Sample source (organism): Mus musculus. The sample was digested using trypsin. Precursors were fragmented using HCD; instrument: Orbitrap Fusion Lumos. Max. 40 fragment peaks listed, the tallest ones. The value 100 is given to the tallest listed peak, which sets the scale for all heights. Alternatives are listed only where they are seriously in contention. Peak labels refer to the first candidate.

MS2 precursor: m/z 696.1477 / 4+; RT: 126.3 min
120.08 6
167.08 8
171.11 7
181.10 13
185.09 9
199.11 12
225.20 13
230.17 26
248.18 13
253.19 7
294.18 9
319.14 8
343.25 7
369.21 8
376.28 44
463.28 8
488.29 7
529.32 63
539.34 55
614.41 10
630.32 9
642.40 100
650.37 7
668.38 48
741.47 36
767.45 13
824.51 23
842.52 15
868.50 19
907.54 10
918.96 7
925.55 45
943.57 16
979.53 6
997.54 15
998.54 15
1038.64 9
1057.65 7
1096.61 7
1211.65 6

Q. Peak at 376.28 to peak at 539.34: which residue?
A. Observed 163.06, residue mass 163.06, matched to tyrosine (Y).

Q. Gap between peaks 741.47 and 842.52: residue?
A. The observed gap, 101.05, agrees with the residue mass of threonine (T), 101.05.

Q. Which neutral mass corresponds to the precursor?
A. Taking the proton mass 1.00728 off the m/z and then multiplying by 4 gives 2780.562 Da.

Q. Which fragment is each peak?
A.
y1: 376.28
y2: 539.34
y3: 668.38
y4: 767.45
y5: 868.50
y6: 997.54
y7: 1096.61
b1: 343.25
b3: 529.32
b4: 642.40
b5: 741.47
b6: 842.52
b7: 943.57
y3-H2O: 650.37
y6-H2O: 979.53
y20-NH3 2+: 1211.65
b6-H2O: 824.51
b7-H2O: 925.55
b8-H2O: 1038.64
a4: 614.41
internal IG: 171.11
internal PT-H2O: 181.10
internal PT: 199.11
internal GFN: 319.14
internal PTIG: 369.21
internal PTIGFN: 630.32
imm. F: 120.08
tag ion: 230.17
y6 iso1: 998.54

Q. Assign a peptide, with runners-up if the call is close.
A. [+229.1629]-LGEIVTTIPTIGFNVETVEYK[+229.1629] (confidence 0.99)

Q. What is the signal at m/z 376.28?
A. For m/z 376.28, the assignment is y1: the last residue (K), charge 1+.

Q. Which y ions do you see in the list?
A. y1, y2, y3, y4, y5, y6 and y7.